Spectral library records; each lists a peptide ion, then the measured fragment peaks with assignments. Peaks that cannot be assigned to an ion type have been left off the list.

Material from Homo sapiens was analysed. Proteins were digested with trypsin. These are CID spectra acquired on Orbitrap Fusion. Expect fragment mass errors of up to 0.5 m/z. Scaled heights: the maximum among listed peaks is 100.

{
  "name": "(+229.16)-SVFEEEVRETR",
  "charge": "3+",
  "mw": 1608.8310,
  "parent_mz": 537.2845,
  "peaks": [[276.22,44,"y2"],[330.89,49,"y5^2+"],[395.36,16,"y6^2+"],[460.04,33,"y7^2+"],[525.44,7,"b7^2+"],[531.47,6,"precursor-H2O^3+"],[563.35,9,"b3"],[597.70,6,"y9^2+"],[603.56,21,"b8^2+"],[643.23,8,"y5-NH3"],[667.99,100,"b9^2+"],[692.30,26,"b4"],[718.31,16,"b10^2+"],[821.26,14,"b5"]]
}
Reliability: very high